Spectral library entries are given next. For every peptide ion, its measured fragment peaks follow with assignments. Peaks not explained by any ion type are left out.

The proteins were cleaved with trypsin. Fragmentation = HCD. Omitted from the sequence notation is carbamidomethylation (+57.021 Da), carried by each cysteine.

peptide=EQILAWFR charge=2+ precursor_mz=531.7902
157.133/1 int. LA-CO,
158.092/2 y_1-NH3,
159.092/10 immonium W,
175.119/21 y_1,
185.129/2 int. LA,
199.180/7 int. IL-CO,
227.175/5 int. IL,
230.112/1 a_2,
240.098/51 b_2-H2O,
241.081/7 b_2-NH3,
258.107/36 b_2,
305.160/13 y_2-NH3,
322.187/16 y_2,
353.181/31 b_3-H2O,
466.267/6 b_4-H2O,
491.242/7 y_3-NH3,
508.267/44 y_3,
562.278/5 y_4-NH3,
579.304/100 y_4,
692.387/98 y_5,
805.471/71 y_6,
916.503/6 y_7-NH3
ID confidence: confident

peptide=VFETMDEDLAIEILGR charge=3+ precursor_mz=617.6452
157.134/9 int. LA-CO,
158.092/4 y_1-NH3,
175.119/16 y_1,
185.129/4 int. LA,
201.123/4 int. DL-CO,
215.115/5 y_2-NH3,
215.139/11 int. IE-CO,
219.149/21 a_2,
229.118/3 int. DL,
232.140/23 y_2,
243.133/16 int. IE,
245.077/4 int. DE,
247.144/13 b_2,
249.124/2 int. FE-CO,
277.118/4 int. FE,
314.171/3 int. AIE,
328.197/4 y_3-NH3,
342.095/2 int. DED-H2O,
345.224/29 y_3,
348.125/4 int. TMD,
350.723/2 y_6++,
360.103/11 int. DED,
378.166/3 int. FET,
427.259/3 int. LAIE,
458.309/58 y_4,
473.187/3 int. DEDL,
477.167/3 int. ETMD,
477.232/8 b_4,
491.141/4 int. MDED,
569.341/13 y_5-H2O,
587.351/100 y_5,
700.434/74 y_6,
705.294/3 b_6-H2O,
723.305/3 b_6,
771.473/40 y_7,
884.564/3 y_8,
885.563/4 y_8 iso1,
967.371/24 b_8,
1080.458/3 b_9
ID confidence: confident

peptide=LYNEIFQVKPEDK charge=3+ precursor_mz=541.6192
147.112/11 y_1,
200.139/5 int. QV-CO,
215.138/10 int. EI-CO,
216.097/24 int. NE-CO,
226.082/13 int. NE-H2O,
228.134/4 int. QV,
228.170/6 int. VK,
243.134/4 int. EI,
244.092/67 int. NE,
244.130/3 y_2-H2O,
249.159/100 a_2,
262.139/27 y_2,
276.134/29 int. FQ,
277.157/14 b_2,
278.113/19 int. YN,
342.127/8 int. PED,
357.176/37 int. NEI,
375.201/13 int. FQV,
389.217/11 int. IFQ,
407.155/22 int. YNE,
413.722/7 y_7-NH3++,
470.222/11 y_4-H2O,
488.234/81 y_4,
495.765/22 y_8++,
503.217/5 b_4-NH3,
520.240/5 b_4,
552.308/12 y_9++,
598.319/10 y_5-H2O,
607.824/4 b_10-H2O++,
608.326/4 b_10-NH3++,
616.329/35 y_5,
665.342/5 y_11-NH3++,
665.839/6 y_11-NH3++ iso1,
673.849/14 y_11++,
674.352/17 y_11++ iso1,
715.398/26 y_6,
755.389/6 y_12++,
825.447/5 y_7-H2O,
826.434/17 y_7-NH3,
843.453/22 y_7,
972.513/5 y_8-H2O,
990.523/64 y_8,
1103.605/15 y_9,
1232.654/4 b_10
ID confidence: confident

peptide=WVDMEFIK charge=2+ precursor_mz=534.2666
147.113/40 y_1,
159.092/100 immonium W,
258.161/77 a_2,
260.196/28 y_2,
376.117/57 int. DME,
407.266/38 y_3,
408.160/13 int. MEF,
475.185/17 int. VDME,
518.301/5 y_4-H2O,
523.185/29 int. DMEF,
536.308/45 y_4,
667.352/25 y_5,
782.374/77 y_6,
881.437/32 y_7
ID confidence: confident

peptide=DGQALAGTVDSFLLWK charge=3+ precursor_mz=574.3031
145.060/8 a_2,
147.112/26 y_1,
157.133/18 int. AL-CO,
159.091/43 immonium W,
173.056/28 b_2,
185.128/25 int. AL,
186.087/7 int. GQ,
207.113/7 int. SF-CO,
212.103/7 int. AGT-H2O,
215.103/6 int. VD,
230.113/5 int. AGT,
235.108/15 int. SF,
257.124/8 int. GQA,
283.104/21 b_3-H2O,
300.171/9 int. LW,
301.114/55 b_3,
313.189/5 int. QAL,
315.181/5 y_2-H2O,
332.123/28 int. DSF-H2O,
333.192/94 y_2,
348.191/16 int. SFL,
350.135/27 int. DSF,
354.141/6 b_4-H2O,
372.150/43 b_4,
374.242/5 int. FLL,
446.276/43 y_3,
457.243/7 a_5,
463.220/37 int. DSFL,
468.211/5 b_5-NH3,
485.236/20 b_5,
556.274/19 b_6,
559.365/38 y_4,
696.330/9 b_8-H2O,
706.428/35 y_5,
793.463/41 y_6,
890.474/10 y_7-H2O,
908.487/100 y_7,
1007.560/7 y_8
ID confidence: confident